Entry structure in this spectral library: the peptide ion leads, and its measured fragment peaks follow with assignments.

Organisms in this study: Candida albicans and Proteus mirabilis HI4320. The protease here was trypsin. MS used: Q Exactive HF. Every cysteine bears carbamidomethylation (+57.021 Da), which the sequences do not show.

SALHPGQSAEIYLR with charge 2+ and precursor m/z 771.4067
120.081 4
129.103 17
130.086 5
136.064 4
136.076 10 Y immonium
147.112 10
152.082 6
158.093 7 y1-NH3
159.076 6 b2
166.061 7
175.119 17 y1
180.076 4
213.160 4
217.114 5
218.150 6
223.155 17 internal LH-CO
234.123 4
235.119 15 internal HP
242.691 4
251.113 8
251.149 8 internal LH
252.109 6
272.161 4 b3
283.138 5 internal PGQ
302.797 6
331.234 5
342.203 5
364.199 7
381.225 36 a4
397.281 4
409.220 23 b4
428.288 8
434.235 4 y3-NH3
441.178 4
451.268 5 y3
480.244 5
491.254 8
564.351 10 y4
570.253 10 internal PGQSAE
627.326 4 y11-NH3 2+
693.386 4 y5
846.395 5
851.457 7 y7
1036.536 14 y9
1115.584 4 y10-H2O
1116.555 5 y10-NH3
1133.595 100 y10
Confidence: 99%

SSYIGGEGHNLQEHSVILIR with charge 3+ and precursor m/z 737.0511
129.066 3
129.102 5
130.086 3
136.076 100 Y immonium
143.118 5 internal IG-CO
147.076 5 a2
147.113 6
157.061 3 b2-H2O
171.113 2 internal IG
175.072 5 b2
175.119 8 y1
195.088 2 internal GH
221.128 3
223.108 6
229.092 4
233.092 2
244.164 3
249.160 8
252.108 2 internal HN
260.197 2
278.113 7
288.204 2 y2
309.130 2 internal GHN
320.124 22 b3-H2O
338.135 6 b3
341.183 2
342.183 3
347.227 4
375.132 3
392.158 3
401.287 5 y3
410.175 5
434.261 7
438.171 3 internal EGHN
452.182 2
514.372 4 y4
547.350 2
549.199 2
550.201 3
552.214 3
613.442 4 y5
634.379 2
635.385 4
665.303 4
673.345 2
700.472 8 y6
705.421 3
706.419 5
792.447 11
793.452 22
837.533 8 y7
879.965 3 y16 2+
905.532 2
906.534 4
907.545 4
920.417 2
966.574 6 y8
1020.581 3
1021.578 3
1094.630 6 y9
1135.603 3
1207.719 3 y10
1208.711 4
1321.753 4 y11
Confidence: 99%